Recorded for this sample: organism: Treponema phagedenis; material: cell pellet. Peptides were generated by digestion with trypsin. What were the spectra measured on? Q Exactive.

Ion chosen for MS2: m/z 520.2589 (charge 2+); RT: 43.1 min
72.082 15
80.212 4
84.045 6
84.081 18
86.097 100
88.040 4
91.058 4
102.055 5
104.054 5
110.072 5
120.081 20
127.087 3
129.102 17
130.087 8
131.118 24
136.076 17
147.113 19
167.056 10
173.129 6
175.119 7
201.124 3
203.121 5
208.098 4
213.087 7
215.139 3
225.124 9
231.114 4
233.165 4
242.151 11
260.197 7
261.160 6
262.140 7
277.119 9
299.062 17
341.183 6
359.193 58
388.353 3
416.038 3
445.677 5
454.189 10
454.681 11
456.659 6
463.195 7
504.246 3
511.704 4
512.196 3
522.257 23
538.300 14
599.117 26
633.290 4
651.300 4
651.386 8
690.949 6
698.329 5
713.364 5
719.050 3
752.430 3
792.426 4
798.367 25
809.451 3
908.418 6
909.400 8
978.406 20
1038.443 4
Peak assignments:
  147.113 y(1) +K
  262.140 y(2) +D
  359.193 y(3) +P
  522.257 y(4) +Y
  651.300 y(5) +E
  798.367 y(6) +F
  242.151 b(2) +LQ
  129.102 y(1)-H2O
  130.087 y(1)-NH3
  341.183 y(3)-H2O
  504.246 y(4)-H2O
  633.290 y(5)-H2O
  908.418 y(7)-H2O
  909.400 y(7)-NH3
  225.124 b(2)-NH3
  213.087 int PD
  277.119 int FE
  84.045 imm. E-H2O
  84.081 imm. K-NH3
  86.097 imm. L/I
  88.040 imm. D
  102.055 imm. E
  120.081 imm. F
  136.076 imm. Y
Possible identities:
1. LQFEYPDK	0.99
Modified residues: none | Elemental formula: C49H70N10O15 | Calculated mass: 1038.5022 Da | Mass error: +1.0 ppm | Backbone bonds with an ion: 6 of 7 | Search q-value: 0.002 | Precursor neutral mass: 1038.503 Da | Residues the ladder does not order: L1-Q2